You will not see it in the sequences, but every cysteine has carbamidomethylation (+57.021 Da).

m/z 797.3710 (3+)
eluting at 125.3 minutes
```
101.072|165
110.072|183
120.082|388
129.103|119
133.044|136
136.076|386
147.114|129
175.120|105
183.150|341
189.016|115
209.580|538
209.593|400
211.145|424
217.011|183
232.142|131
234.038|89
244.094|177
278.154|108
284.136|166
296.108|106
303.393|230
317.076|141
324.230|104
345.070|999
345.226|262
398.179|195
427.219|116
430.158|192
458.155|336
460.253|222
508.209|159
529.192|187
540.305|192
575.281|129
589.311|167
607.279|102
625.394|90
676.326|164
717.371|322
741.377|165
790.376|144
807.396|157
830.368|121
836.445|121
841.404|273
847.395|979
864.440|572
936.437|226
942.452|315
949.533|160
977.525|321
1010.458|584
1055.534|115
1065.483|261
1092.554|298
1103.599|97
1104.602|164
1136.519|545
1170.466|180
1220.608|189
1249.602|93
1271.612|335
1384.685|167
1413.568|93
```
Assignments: imm(Q) 101.07 | imm(F) 120.08 | imm(C(cam)) 133.04 | imm(Y) 136.08 | y(1) 175.12 | y(2) 232.14 | y(3) 345.23 | y(4) 460.25 | y(5) 575.28 | b(5) 589.31 | y(6) 676.33 | b(6) 717.37 | y(7) 790.38 | y(8)-NH3 830.37 | a(7) 836.45 | y(8) 847.40 | b(7) 864.44 | a(8) 949.53 | b(8) 977.53 | y(9) 1010.46 | b(9) 1092.55 | b(10) 1220.61 | y(12) 1413.57
Candidate: GFRIDQFIDQCYGNTDDLGR
Confidence: confident
Calculated monoisotopic mass: 2389.0757 Da
Error: +6.5 ppm
Bonds covered: 15 of 19
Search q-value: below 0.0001
Source protein: 2-oxoisovalerate dehydrogenase subunit alpha (Bckdha, Q9VHB8)
Protein positions: 160-179
Taxon: Drosophila melanogaster
Measured neutral mass: 2389.091 Da

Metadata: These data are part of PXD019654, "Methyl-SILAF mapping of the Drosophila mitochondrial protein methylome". The specimen is from Drosophila melanogaster. The study maps mitochondrial protein methylation in Drosophila larvae using stable isotope labelling of amino acids in flies (methyl-SILAF) on holidic food. These runs appear to test whether folate species contribute methyl groups to proteins: larvae were fed heavy-labelled serine and total lysates were compared with a background run. Proteins were proteolysed with trypsin. The peptide ions were fragmented by HCD.